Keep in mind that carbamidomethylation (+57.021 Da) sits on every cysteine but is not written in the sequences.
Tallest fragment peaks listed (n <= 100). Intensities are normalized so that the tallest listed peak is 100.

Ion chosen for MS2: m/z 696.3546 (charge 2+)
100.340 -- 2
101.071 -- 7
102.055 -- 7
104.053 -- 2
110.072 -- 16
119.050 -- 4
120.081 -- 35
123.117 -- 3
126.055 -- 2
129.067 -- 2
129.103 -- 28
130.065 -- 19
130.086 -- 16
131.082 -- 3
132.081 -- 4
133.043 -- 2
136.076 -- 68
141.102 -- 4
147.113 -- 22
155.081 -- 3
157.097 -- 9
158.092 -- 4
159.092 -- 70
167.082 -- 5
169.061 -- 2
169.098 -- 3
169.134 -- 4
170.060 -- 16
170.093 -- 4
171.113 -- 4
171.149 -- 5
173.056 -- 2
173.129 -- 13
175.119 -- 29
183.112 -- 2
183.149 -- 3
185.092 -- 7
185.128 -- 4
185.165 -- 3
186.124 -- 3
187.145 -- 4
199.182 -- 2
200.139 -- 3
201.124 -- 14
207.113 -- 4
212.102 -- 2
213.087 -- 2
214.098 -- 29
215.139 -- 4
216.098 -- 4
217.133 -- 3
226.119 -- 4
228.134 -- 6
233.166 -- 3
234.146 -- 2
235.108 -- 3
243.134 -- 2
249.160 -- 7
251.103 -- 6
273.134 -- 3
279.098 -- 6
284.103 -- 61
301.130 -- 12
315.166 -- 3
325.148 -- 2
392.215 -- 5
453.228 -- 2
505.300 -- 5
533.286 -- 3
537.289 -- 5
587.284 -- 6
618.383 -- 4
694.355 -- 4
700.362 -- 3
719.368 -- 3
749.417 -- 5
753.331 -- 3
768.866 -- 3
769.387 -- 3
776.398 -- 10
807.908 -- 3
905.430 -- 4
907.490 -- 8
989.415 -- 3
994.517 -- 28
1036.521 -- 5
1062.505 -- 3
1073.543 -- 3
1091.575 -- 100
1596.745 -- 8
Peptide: WNPSGTMLLSASK
Assignment confidence: very high
Alternatives: none in contention
Calculated mass: 1390.6915 Da | Intensity explained: 50% | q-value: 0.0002 | Source protein: Uncharacterized protein (Tb06.28P18.830, Q585M8) | Position in protein: 294-306 | Organism: Trypanosoma brucei
What each peak is: 104.05: imm. M, 129.10: y1-H2O, 130.09: y1-NH3, 147.11: y1, 157.10: internal PS-CO, 159.09: imm. W, 167.08: internal PS-H2O, 173.13: internal LS-CO, 183.11: internal LS-H2O, 185.09: internal PS, 201.12: internal LS, 212.10: internal NP, 234.15: y2, 273.13: a2, 284.10: b2-NH3, 301.13: b2, 392.22: y4, 505.30: y5, 537.29: y11-H2O^2, 587.28: internal PSGTML, 618.38: y6, 749.42: y7, 907.49: y9, 994.52: y10, 1091.58: y11

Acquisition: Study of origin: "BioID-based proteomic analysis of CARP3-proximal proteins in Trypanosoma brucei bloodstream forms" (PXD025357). Sample species: Trypanosoma brucei. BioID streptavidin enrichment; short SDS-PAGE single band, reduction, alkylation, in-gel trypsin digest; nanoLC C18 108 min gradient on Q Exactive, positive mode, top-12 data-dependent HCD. Sample conditions: material: cells; time: bloodstream form. The digest was prepared with trypsin. Spectra were acquired on Q Exactive. Processing: isotope clusters collapsed and converted to charge 1; other peaks left as measured.